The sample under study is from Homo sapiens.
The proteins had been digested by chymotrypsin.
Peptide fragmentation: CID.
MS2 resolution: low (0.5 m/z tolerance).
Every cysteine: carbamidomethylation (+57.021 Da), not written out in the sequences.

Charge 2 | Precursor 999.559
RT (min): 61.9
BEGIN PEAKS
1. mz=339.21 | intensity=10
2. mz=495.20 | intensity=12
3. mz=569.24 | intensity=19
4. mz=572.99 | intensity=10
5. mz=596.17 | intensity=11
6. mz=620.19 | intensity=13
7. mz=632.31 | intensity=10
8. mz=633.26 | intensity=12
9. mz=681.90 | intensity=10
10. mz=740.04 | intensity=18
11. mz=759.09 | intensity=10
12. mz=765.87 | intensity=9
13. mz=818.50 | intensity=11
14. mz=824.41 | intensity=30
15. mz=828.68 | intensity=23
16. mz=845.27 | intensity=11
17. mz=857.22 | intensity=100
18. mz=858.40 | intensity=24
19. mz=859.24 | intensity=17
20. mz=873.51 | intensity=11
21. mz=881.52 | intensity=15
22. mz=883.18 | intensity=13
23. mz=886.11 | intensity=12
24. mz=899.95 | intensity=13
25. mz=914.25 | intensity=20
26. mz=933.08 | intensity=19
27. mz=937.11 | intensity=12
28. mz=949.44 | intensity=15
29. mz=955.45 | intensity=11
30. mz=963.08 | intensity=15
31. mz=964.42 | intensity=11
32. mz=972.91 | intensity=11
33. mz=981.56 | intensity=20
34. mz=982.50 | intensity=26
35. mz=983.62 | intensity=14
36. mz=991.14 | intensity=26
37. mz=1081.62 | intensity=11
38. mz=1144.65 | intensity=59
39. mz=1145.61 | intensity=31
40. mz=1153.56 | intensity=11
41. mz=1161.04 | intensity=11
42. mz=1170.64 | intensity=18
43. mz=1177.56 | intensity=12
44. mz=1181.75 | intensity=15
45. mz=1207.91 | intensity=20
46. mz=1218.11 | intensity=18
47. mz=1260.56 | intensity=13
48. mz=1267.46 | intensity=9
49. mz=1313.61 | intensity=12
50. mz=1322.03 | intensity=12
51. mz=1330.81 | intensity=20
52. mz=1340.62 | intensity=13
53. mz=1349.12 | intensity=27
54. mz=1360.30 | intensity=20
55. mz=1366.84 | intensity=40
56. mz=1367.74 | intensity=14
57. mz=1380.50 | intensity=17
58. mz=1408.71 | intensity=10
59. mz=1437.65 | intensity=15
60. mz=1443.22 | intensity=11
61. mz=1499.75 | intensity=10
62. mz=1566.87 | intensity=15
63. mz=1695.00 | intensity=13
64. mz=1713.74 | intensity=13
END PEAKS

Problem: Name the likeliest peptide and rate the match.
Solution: TALPVSVADGRISVAQGASKA
Estimated confidence: 99%

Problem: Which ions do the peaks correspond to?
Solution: 632.31 [y7] | 818.50 [y9] | 1144.65 [y12] | 572.99 [y12²⁺] | 1330.81 [y14] | 759.09 [y16²⁺] | 857.22 [y18²⁺] | 569.24 [b6] | 1366.84 [b14] | 1437.65 [b15] | 1313.61 [y14-NH3] | 1499.75 [y16-NH3] | 1695.00 [y18-H2O] | 1145.61 [y12 isotope] | 1367.74 [b14 isotope]

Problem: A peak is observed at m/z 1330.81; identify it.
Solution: What appears at m/z 1330.81 is y14, namely the last 14 residues (ADGRISVAQGASKA), charge 1+.

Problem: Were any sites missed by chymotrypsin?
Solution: None were missed.

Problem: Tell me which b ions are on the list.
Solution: b6, b14 and b15.

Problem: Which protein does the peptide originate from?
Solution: IgGFc-binding protein (FCGBP, Q9Y6R7), residues 4163 to 4183.